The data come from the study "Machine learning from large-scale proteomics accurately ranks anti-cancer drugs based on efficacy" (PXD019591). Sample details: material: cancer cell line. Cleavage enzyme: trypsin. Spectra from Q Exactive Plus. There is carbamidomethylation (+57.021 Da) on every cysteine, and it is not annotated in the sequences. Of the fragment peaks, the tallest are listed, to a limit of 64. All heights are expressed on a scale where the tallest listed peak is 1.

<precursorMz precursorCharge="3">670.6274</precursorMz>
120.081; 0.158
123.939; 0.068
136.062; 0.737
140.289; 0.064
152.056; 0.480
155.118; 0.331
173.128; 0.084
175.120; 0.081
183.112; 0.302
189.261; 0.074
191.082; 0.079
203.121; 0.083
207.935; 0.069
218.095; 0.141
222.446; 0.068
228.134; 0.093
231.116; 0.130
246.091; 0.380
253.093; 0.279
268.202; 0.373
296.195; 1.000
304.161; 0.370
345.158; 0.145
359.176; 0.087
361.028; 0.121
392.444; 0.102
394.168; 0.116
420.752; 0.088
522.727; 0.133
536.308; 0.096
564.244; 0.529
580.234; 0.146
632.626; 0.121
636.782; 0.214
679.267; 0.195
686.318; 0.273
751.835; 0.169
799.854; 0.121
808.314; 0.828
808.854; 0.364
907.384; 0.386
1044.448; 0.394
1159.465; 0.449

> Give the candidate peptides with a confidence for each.
S(ph)LINMVLDHVEDMEER
Reliability: 99%
Close rivals: none in contention

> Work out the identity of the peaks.
175.12: y1+; 183.11: b2-H3PO4+; 203.12: int MV-CO; 218.10: int NM-CO; 228.13: int IN; 231.12: int MV; 246.09: int NM; 253.09: a2+; 296.20: b3-H3PO4+; 304.16: y2+; 345.16: int NMV; 359.18: int INM; 394.17: b3+; 522.73: y8++; 564.24: y4+; 580.23: y9++; 636.78: y10++; 679.27: y5+; 686.32: y11++; 751.84: y12++; 799.85: y13-H2O++; 808.31: y6+; 808.85: y13++; 907.38: y7+; 1044.45: y8+; 1159.47: y9+

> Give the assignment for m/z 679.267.
m/z 679.267 is assigned as y5+, that is, the last 5 residues (DMEER), charge 1+.

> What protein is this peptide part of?
DNA excision repair protein ERCC-6-like (ERCC6L, Q2NKX8), residues 1098 to 1113.

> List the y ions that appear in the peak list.
y1, y2, y4, y5, y6, y7, y8, y9, y10, y11, y12 and y13.

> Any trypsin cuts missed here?
No.